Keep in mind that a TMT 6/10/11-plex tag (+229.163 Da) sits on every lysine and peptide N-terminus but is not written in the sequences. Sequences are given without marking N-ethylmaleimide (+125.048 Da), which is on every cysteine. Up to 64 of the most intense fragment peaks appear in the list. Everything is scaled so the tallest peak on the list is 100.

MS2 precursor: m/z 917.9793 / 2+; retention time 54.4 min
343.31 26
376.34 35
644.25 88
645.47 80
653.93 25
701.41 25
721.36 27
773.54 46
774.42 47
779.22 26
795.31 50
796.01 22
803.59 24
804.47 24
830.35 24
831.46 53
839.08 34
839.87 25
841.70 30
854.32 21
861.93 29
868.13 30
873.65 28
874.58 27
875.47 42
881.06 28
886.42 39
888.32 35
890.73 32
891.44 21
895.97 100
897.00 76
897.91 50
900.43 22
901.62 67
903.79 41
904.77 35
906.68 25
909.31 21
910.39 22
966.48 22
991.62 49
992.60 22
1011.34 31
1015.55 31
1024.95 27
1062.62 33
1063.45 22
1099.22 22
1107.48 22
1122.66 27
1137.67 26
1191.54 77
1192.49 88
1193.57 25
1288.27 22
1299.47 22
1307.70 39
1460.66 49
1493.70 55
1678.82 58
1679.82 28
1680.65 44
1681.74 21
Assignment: LWDEASTCAQK
Confidence: very high
PTMs: only the fixed ones
Calculated mass: 1833.9337 Da
Explained intensity: 20%
From protein: Cell division cycle protein 23 homolog (Cdc23, Q8BGZ4)
Residues: 525-535
Assignments:
- y1, 376.34
- y4, 803.59
- y6, 991.62
- y7, 1062.62
- y8, 1191.54
- y9²⁺, 653.93
- b1, 343.31
- b3, 644.25
- b4, 773.54
- precursor-H2O²⁺, 909.31
- y6+i, 992.60
- y7+i, 1063.45

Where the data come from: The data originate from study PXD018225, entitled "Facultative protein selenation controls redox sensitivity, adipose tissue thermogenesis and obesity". Organism of origin: Mus musculus. Protease: trypsin. Recorded with CID fragmentation (instrument: LTQ Orbitrap Velos). Low-resolution MS/MS; allow 0.5 m/z on fragment masses.